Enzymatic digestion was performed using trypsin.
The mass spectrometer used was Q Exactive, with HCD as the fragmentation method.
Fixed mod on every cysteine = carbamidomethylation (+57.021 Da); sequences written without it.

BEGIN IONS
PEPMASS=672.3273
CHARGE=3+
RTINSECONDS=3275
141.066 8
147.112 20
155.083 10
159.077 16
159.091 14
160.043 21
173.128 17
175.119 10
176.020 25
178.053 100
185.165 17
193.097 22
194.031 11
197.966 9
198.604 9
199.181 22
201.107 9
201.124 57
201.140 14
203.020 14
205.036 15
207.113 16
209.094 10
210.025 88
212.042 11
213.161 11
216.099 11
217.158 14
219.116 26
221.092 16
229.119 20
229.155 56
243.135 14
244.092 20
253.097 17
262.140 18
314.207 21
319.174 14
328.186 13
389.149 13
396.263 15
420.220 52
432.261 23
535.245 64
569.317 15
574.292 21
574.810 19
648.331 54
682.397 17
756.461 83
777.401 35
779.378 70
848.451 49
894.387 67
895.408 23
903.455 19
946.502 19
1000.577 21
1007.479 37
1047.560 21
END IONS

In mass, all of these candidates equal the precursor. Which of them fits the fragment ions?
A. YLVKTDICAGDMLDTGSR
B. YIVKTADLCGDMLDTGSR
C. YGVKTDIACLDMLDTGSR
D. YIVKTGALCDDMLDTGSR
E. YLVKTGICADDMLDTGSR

Pick C, YGVKTDIACLDMLDTGSR.

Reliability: 90%
Matched peaks: y7 at 779.378, y8 at 894.387, y5 at 535.245, y6 at 648.331, y4 at 420.220, b8 at 848.451, y9 at 1007.479, b7 at 777.401, a2 at 193.097, b2 at 221.092, y3 at 319.174, internal CLD at 389.149, y1 at 175.119